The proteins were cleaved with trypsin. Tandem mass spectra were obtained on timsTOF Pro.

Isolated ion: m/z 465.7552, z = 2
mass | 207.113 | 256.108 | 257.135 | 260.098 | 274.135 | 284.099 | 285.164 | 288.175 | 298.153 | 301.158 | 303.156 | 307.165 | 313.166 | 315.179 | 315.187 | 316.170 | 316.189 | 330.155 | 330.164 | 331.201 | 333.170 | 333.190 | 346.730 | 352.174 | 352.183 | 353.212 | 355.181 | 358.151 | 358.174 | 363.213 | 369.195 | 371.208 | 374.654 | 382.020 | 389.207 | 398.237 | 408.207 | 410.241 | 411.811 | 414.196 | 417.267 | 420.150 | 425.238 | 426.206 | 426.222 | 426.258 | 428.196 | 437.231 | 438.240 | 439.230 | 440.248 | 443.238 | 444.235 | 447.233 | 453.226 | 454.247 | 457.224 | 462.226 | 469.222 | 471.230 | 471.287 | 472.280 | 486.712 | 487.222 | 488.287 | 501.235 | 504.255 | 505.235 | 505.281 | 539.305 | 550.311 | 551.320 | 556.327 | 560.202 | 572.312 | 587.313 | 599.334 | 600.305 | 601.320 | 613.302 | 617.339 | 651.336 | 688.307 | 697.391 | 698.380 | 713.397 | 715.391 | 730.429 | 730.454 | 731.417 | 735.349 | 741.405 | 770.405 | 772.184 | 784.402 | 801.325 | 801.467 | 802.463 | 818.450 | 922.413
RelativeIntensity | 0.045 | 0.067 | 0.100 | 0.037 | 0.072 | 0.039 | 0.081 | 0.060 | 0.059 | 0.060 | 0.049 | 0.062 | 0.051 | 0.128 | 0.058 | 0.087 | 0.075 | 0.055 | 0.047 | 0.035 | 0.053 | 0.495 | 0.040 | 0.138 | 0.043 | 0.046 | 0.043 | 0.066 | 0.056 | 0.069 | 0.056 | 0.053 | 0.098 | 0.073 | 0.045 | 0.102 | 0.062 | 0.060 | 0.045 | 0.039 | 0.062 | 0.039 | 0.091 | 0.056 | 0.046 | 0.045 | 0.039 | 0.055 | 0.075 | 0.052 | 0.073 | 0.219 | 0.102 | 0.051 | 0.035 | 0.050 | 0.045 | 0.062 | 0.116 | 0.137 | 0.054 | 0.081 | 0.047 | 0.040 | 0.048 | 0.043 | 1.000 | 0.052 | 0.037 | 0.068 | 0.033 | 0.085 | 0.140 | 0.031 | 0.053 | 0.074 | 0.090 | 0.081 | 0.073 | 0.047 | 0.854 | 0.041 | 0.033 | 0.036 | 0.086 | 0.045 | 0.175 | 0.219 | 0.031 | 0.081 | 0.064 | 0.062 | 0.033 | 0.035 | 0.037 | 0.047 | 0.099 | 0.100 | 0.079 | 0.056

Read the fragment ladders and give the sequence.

Precursor at m/z 465.7552 and 2+, hence neutral mass 929.496 Da.

Stepping through the y ions from the C-terminus, beginning from water plus a proton (19.018):
y2 333.190: +314.172 = possibly K + W (order not shown)
y3 447.233: +114.043 = N
y4 504.255: +57.022 = G
y5 617.339: +113.084 = L/I
y6 730.429: +113.090 = L/I
y7 801.467: +71.038 = A
Interval from the last y ion to the full peptide (MH+): 129.04 = E

That gives EALLGN(314.172 Da); these steps do not settle the rest. Each L may be isoleucine.

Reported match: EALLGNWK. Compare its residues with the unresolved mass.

314.172: WK, 314.174 by calculation
Whole peptide: calculated 929.497 Da, measured 929.496.

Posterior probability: 99%
What each peak is:
m/z 315.179: y2-H2O
m/z 316.170: y2-NH3
m/z 333.190: y2
m/z 358.151: int GNW
m/z 398.237: int LLGN
m/z 447.233: y3
m/z 487.222: y4-NH3
m/z 504.255: y4
m/z 600.305: y5-NH3
m/z 617.339: y5
m/z 713.397: y6-NH3
m/z 730.429: y6
m/z 784.402: b7
m/z 801.467: y7
m/z 802.463: y7 iso1